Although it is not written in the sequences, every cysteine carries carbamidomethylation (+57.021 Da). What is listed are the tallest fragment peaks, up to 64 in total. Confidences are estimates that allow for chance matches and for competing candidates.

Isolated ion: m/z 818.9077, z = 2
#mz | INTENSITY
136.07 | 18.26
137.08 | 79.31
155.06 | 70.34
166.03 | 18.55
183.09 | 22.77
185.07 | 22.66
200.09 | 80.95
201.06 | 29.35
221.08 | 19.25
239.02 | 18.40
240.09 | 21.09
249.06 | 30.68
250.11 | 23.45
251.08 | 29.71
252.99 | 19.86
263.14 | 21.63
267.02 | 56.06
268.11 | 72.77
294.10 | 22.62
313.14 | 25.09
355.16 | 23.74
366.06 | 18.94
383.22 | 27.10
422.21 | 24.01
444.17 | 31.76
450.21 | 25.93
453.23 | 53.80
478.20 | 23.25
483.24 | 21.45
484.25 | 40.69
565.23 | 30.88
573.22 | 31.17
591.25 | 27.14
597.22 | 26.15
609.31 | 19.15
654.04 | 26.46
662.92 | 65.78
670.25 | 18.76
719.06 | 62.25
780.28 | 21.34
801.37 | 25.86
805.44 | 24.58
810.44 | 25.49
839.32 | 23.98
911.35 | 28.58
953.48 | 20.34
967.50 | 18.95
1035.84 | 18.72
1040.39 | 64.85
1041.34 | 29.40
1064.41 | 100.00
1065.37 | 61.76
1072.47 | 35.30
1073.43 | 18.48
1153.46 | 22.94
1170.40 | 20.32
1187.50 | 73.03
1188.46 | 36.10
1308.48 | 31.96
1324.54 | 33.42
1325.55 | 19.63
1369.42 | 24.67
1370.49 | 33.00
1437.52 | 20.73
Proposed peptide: AQLHDTNMELTDLK[+8.0142]
Confidence: very high, 99%
Theoretical neutral mass: 1635.8018 Da
Bond coverage: 11 of 13
Protein's organism: Homo sapiens
Order not fixed by the main ion series: A1-Q2, T6-N7
Fragment ions:
155.06 y1
268.11 y2
383.22 y3
484.25 y4
597.22 y5
1072.47 y9
1187.50 y10
1324.54 y11
662.92 y11 2+
1437.52 y12
200.09 b2
313.14 b3
450.21 b4
565.23 b5
780.28 b7
911.35 b8
1040.39 b9
1153.46 b10
1369.42 b12
137.08 y1-H2O
251.08 y2-NH3
366.06 y3-NH3
839.32 y7-H2O
953.48 y8-H2O
1170.40 y10-NH3
183.09 b2-NH3
422.21 a4
1041.34 b9 isotope
1073.43 y9 isotope
1188.46 y10 isotope
1325.55 y11 isotope

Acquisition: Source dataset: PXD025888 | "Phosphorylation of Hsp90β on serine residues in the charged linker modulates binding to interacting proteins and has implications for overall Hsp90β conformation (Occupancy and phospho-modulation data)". Taxon: Homo sapiens. Instrument | Orbitrap Fusion. Fragment tolerance: 0.5 m/z.